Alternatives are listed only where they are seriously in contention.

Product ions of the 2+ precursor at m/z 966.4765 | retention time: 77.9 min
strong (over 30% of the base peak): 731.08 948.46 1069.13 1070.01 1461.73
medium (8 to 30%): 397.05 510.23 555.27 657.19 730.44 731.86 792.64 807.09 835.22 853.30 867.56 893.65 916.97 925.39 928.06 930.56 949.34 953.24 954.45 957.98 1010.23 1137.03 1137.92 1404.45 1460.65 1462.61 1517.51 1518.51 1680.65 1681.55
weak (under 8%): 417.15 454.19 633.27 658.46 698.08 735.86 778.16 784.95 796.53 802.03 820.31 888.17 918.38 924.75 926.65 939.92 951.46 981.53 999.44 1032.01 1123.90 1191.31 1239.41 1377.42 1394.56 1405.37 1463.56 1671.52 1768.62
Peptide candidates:
1. GTDEC[+45.9877]AIESIAVAATPIPK - 70%
2. another sequence or form - 30%
Labelled peaks: 454.19 [y4] | 555.27 [y5] | 796.53 [y8] | 867.56 [y9] | 1377.42 [b14] | 1460.65 [b15-H2O]

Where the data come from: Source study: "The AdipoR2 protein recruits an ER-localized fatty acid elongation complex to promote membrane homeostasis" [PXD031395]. The study covers Caenorhabditis elegans and Homo sapiens. Experimental condition: material: whole worms; extract: anti-HA immunoprecipitate; method: Orbitrap Fusion, CID ion trap. Cleavage enzyme: trypsin. Fragmentation = CID. Fragment masses are of low resolution, good to about 0.5 m/z.